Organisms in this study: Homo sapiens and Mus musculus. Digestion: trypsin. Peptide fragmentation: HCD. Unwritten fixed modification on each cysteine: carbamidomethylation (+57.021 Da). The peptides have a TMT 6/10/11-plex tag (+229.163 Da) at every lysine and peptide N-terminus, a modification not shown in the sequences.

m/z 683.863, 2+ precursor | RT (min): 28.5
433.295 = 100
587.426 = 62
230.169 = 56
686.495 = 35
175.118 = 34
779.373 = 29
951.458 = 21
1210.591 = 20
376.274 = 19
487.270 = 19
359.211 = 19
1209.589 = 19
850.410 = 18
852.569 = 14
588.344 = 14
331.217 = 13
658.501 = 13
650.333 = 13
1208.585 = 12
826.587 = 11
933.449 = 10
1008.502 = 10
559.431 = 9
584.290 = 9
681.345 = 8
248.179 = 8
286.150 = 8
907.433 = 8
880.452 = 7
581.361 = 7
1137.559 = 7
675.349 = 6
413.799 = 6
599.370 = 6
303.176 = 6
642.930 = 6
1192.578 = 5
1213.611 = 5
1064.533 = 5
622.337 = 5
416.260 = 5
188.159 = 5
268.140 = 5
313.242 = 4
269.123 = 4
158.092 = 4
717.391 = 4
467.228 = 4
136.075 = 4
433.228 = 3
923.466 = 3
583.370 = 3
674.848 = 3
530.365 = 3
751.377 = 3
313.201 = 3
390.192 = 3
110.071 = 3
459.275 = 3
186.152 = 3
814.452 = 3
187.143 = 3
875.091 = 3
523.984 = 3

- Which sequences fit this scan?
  {"EQYEATIQR": 0.99}

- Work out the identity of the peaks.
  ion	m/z
immonium Y	136.075
y1-17	158.092
y1	175.118
whole tag	230.169
y2-17	286.150
y2	303.176
a1	331.217
b1	359.211
y3	416.260
a2	459.275
b2	487.270
y5	588.344
a3	622.337
b3	650.333
p-18^2	674.848
p-17^2	675.349
y6	717.391
a4	751.377
b4	779.373
b5	850.410
y7	880.452
a6	923.466
b6-18	933.449
b6	951.458
y8	1008.502
b7	1064.533

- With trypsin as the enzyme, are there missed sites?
  Zero missed sites.

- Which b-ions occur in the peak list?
  b1, b2, b3, b4, b5, b6 and b7.

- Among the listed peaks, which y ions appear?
  y1, y2, y3, y5, y6, y7 and y8.

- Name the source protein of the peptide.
  Centrosomal protein of 131 kDa (Cep131, Q62036, Mus musculus), residues 598 to 606.